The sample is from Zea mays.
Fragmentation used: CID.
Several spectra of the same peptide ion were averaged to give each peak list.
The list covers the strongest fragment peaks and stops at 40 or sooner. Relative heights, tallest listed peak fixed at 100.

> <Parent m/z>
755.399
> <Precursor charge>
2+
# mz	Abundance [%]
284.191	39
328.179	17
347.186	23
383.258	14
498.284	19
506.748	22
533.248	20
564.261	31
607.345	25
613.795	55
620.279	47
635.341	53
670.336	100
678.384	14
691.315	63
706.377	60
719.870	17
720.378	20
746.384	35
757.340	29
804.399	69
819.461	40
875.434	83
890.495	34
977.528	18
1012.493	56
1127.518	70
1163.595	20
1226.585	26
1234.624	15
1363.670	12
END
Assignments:
| m/z | ion |
|---|---|
| 347.186 | y3 |
| 533.248 | y5 |
| 620.279 | y6 |
| 691.315 | y7 |
| 804.399 | y8 |
| 875.434 | y9 |
| 1012.493 | y10 |
| 506.748 | y10^2+ |
| 1127.518 | y11 |
| 564.261 | y11^2+ |
| 1226.585 | y12 |
| 613.795 | y12^2+ |
| 670.336 | y13^2+ |
| 719.870 | y14^2+ |
| 284.191 | b3 |
| 383.258 | b4 |
| 498.284 | b5 |
| 635.341 | b6 |
| 706.377 | b7 |
| 819.461 | b8 |
| 890.495 | b9 |
| 977.528 | b10 |
| 1163.595 | b12 |
| 1234.624 | b13 |
| 1363.670 | b14 |
| 607.345 | a6 |
| 678.384 | a7 |
| 746.384 | p-H2O^2+ |
| 328.179 | int. LVD |
| 720.378 | y14^2+ 13C |
Candidate: AVLVDHALASGEAEK, secure, 99%
PTMs: none; Formula: C65H108N18O23; Calculated mass: 1508.7835 Da; Intensity explained: 98%